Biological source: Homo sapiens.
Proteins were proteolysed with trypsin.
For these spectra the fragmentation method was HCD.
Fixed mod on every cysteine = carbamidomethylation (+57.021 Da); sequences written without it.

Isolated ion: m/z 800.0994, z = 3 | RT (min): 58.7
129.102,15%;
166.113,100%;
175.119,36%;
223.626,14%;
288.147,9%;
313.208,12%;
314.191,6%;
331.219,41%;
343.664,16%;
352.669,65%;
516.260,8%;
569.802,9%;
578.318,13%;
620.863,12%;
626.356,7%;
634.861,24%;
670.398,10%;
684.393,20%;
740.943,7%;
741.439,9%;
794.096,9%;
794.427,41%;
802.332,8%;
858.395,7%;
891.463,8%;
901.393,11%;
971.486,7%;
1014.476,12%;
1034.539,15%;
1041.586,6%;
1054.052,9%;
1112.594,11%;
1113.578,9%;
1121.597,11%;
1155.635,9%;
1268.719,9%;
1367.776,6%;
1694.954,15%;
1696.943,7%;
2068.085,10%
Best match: KFSVRYFLNLVLVDEEDRR (99%)
Mods: none | Molecular formula: C109H172N30O31 | Backbone bonds with an ion: 10 of 18 | Protein: Vacuolar protein sorting-associated protein 26A (VPS26A, O75436) | Residues: 267-285 | Taxon: Homo sapiens | Measured neutral mass: 2397.276 Da
What each peak is: 166.113 -> y2++; 175.119 -> y1+; 223.626 -> y3++; 288.147 -> y4++; 313.208 -> y2-H2O+; 314.191 -> y2-NH3+; 331.219 -> y2+; 343.664 -> y5-H2O++; 352.669 -> y5++; 516.260 -> y8++; 569.802 -> b9-NH3++; 578.318 -> b9++; 634.861 -> b10++; 684.393 -> b11++; 740.943 -> b12++; 741.439 -> b12++ isotope; 794.096 -> precursor-H2O+++; 794.427 -> precursor-NH3+++; 802.332 -> y6-NH3+; 901.393 -> y7-NH3+; 1014.476 -> y8-NH3+; 1034.539 -> b17++; 1041.586 -> b8+; 1112.594 -> b18++; 1155.635 -> b9+; 1268.719 -> b10+; 1367.776 -> b11+; 1694.954 -> b14+; 2068.085 -> b17+